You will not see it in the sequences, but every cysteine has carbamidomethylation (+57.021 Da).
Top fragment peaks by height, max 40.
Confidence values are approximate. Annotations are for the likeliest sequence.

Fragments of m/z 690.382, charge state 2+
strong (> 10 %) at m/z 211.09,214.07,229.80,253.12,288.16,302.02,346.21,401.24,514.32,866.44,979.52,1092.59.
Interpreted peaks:
m/z 288.16: b2+
m/z 401.24: b3+
m/z 866.44: y8+
m/z 979.52: y9+
m/z 1092.59: y10+
m/z 346.21: y3+
m/z 514.32: b4+
Peptide candidates:
1. SK[+72.0211]LLFSNTAAQK: low
Neutral mass: 1378.749 Da

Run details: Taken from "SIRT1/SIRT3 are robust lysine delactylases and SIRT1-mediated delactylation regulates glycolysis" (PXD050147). The sample was obtained from Homo sapiens. Sample conditions: strain: HepG2; material: cells; health: hepatoblastoma; genotype: SIRT1 knockout; extract: lysine lactylation peptide enrichment (pan anti-Kla). Proteins were proteolysed with trypsin. Setup: Q Exactive HF, HCD.